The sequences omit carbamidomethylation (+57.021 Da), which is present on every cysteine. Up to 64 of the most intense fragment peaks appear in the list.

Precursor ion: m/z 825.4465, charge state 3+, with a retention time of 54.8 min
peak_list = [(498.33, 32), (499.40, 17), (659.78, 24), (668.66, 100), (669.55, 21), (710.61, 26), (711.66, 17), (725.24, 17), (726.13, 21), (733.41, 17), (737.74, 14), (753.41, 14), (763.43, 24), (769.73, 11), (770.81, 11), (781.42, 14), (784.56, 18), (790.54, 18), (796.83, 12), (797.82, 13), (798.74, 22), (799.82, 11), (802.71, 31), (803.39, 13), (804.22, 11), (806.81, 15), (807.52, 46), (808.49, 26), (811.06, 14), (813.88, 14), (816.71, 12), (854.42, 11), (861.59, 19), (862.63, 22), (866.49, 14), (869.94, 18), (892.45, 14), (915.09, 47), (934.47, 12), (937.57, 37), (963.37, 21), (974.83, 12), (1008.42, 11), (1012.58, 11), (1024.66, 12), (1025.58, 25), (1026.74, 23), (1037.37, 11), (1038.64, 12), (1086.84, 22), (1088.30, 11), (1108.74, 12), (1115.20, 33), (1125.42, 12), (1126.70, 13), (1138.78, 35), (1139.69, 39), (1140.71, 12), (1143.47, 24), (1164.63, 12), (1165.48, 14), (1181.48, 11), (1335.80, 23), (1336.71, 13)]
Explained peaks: y7 at 763.43; y8 +V at 862.63; y10 +TY at 1126.70; y12(2+) +PL at 668.66; y21(2+) at 1181.48; b10 at 1138.78; b21(2+) at 1164.63; y9 or b9 at 1025.58
Suggested sequence: LQHIFGDTIIPLTYVN[Deamidated]STAEIK
Posterior probability: 0.35
Close rivals: LQ[Deamidated]HIFGDTIIPLTYVNSTAEIK (0.25); LQHIFGDTIIPLTYVNSTAEIK as its M+1 isotope (0.10)

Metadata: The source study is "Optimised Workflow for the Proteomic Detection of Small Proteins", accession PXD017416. Taxon: Bacillus subtilis subsp. subtilis str. 168. The enzyme used for digestion was trypsin. Frag. method: CID. Fragment tolerance: 0.5 m/z.